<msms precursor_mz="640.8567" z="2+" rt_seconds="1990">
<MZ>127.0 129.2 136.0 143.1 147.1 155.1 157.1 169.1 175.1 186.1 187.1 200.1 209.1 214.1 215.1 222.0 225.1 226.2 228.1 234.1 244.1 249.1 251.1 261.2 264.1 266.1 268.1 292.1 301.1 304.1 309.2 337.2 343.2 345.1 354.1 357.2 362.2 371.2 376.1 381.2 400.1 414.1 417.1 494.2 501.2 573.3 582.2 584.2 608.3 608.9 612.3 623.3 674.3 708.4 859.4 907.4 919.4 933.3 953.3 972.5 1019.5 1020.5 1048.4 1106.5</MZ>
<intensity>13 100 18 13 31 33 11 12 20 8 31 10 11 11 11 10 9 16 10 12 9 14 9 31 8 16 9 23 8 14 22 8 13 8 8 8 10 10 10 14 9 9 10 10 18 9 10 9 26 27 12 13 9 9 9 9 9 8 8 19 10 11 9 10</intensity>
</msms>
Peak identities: y1 +K at 147.1; y2 +N at 261.2; y5 +AQI at 573.3; y6 +T at 674.3; y9 +ANL at 972.5; b2 +[Carbamyl]-HK at 309.2; b4 +AN at 494.2; b6 +LT at 708.4; b8 +AQ at 907.4; b9 +I at 1020.5; y1-H2O at 129.2; y2-NH3 at 244.1; y3-NH3 at 357.2; b2-NH3 at 292.1; b3-H2O at 362.2
Interpretation: [Carbamyl]-HKANLTAQINK
Probability: 80%
Neutral mass: 1279.699 Da

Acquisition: Organism of origin: Escherichia coli. Sample conditions: material: cells. Digestion of the proteins employed trypsin. Acquired on Orbitrap Fusion Lumos. Expect fragment mass errors of up to 0.5 m/z.